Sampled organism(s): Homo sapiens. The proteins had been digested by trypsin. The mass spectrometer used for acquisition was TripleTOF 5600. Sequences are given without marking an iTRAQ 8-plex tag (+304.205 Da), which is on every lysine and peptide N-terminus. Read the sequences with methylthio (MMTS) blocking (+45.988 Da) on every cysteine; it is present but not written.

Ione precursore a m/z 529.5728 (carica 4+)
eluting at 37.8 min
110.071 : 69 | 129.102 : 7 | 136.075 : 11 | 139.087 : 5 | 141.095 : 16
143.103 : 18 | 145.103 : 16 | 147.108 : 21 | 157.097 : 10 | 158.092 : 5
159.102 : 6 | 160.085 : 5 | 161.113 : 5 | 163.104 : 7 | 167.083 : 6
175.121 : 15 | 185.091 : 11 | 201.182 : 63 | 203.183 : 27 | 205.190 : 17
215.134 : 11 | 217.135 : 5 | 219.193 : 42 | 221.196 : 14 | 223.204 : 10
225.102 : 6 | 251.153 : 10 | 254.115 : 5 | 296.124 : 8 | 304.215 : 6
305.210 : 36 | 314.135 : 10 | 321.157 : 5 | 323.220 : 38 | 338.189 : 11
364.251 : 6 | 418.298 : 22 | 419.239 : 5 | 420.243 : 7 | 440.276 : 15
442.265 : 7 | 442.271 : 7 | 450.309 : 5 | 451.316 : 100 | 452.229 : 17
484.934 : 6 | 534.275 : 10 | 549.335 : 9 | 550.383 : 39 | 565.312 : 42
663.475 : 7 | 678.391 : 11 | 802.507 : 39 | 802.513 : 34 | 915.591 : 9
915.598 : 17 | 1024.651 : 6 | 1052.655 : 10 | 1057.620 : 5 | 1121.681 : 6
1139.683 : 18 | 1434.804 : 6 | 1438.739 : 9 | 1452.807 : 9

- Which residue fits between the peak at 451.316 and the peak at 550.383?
  The gap is 99.067, which matches valine (V), residue mass 99.068.

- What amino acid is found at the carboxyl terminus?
  It is lysine (K).

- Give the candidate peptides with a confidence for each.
  RLIDLHSPSEIVK
Conf.: 0.99

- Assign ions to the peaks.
  110.071 Imm-H | 296.124 int PSE-H2O | 305.210 tag ion | 314.135 int PSE | 440.276 y5^2 | 451.316 y1 | 484.934 b10^3 | 550.383 y2 | 663.475 y3 | 802.507 b4 | 915.591 b5 | 1024.651 a6 | 1052.655 b6 | 1121.681 b7-H2O | 1139.683 b7 | 1434.804 b10-H2O | 1452.807 b10

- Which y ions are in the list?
  y1, y2, y3 and y5.

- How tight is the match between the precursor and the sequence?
  Expected m/z 529.5741; deviation -2.5 ppm.

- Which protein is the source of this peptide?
  Small ribosomal subunit protein uS10 (RPS20, P60866), residues 87 to 99.